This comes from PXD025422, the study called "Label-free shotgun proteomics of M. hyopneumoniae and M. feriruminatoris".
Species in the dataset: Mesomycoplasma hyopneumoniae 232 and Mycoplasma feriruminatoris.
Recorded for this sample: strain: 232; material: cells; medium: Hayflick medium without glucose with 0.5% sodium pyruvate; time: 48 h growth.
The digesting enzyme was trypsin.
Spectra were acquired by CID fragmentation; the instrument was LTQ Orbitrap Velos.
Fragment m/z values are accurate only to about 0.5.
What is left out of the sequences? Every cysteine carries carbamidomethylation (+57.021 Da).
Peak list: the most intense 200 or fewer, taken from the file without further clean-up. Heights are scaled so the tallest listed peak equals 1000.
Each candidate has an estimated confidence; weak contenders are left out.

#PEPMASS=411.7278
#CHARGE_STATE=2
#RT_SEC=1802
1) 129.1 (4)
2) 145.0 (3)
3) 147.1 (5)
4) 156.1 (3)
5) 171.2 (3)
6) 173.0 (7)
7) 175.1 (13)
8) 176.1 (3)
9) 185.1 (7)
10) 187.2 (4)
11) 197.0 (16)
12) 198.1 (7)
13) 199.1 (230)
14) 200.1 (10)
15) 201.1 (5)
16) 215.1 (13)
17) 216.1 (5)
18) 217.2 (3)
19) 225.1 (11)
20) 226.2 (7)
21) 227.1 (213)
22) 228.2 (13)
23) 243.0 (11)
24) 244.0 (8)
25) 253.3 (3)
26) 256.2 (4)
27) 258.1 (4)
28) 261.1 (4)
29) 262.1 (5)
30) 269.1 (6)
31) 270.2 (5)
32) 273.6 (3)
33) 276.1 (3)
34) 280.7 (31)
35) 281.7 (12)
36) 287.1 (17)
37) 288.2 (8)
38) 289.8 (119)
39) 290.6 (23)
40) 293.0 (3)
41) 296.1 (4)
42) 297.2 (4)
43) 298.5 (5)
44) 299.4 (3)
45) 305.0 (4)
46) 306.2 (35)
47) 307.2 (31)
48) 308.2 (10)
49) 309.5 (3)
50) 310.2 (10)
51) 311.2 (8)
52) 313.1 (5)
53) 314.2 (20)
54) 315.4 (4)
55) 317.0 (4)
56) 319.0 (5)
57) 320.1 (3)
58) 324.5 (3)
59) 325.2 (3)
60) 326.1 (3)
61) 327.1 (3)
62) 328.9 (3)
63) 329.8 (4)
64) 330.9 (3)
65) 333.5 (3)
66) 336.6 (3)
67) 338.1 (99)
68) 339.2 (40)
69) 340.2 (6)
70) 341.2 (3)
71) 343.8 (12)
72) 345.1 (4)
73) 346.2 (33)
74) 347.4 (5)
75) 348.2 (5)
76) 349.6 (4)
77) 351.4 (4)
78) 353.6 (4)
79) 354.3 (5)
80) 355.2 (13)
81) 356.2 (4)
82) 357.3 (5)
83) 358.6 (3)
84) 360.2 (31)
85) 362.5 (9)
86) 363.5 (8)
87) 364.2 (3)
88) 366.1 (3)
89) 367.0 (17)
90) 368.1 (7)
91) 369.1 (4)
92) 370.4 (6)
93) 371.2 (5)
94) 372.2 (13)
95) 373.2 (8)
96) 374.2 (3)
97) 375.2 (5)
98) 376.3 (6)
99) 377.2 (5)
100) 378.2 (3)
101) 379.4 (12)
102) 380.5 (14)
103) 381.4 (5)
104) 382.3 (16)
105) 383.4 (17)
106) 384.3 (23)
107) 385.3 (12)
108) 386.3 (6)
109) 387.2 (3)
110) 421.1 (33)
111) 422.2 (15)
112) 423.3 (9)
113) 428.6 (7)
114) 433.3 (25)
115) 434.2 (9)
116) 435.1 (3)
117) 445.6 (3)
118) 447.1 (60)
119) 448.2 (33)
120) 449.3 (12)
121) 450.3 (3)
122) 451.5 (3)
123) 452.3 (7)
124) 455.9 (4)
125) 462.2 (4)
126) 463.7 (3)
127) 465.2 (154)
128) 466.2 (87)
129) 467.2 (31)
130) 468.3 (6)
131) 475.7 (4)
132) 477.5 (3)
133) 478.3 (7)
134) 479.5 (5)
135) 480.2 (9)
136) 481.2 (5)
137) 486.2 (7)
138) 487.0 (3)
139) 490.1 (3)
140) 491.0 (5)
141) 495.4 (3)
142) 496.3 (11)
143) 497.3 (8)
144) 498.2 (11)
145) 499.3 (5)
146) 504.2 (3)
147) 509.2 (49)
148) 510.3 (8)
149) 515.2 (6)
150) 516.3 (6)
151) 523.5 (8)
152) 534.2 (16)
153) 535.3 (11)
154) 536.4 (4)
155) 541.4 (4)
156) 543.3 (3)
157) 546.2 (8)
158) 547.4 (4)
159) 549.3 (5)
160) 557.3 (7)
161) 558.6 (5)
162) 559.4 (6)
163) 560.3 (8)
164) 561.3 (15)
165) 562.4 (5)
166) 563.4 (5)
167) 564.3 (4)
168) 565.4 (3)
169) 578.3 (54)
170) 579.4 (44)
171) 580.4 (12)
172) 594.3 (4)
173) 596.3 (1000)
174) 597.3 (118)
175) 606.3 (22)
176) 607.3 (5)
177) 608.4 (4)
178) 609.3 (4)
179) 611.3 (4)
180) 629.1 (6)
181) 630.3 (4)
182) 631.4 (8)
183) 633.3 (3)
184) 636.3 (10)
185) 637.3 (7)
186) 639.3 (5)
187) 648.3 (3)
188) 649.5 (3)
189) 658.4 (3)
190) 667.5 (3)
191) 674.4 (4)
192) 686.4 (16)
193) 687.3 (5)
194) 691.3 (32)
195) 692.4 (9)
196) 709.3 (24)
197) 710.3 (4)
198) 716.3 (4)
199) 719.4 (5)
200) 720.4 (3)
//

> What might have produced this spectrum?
{"IISGNYR": "95%"}

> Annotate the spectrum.
  596.3 y5
  199.1 a2
  227.1 b2
  289.8 y5-H2O 2+
  597.3 y5 M+1
  338.1 y2
  578.3 y5-H2O
  509.2 y4
  346.2 y6-H2O 2+
  691.3 y6-H2O
  709.3 y6
  692.4 y6-H2O M+1
  510.3 y4 M+1
  710.3 y6 M+1

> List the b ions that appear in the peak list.
b2.

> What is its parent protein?
16S rRNA (Guanine(966)-N(2))-methyltransferase RsmD (mhp228, Q601H4, Mesomycoplasma hyopneumoniae), residues 4 to 10.

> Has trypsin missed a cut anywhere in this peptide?
Missed sites: 0.

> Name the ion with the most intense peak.
Peak at m/z 596.3, assigned y5: the last 5 residues (SGNYR), charge 1+.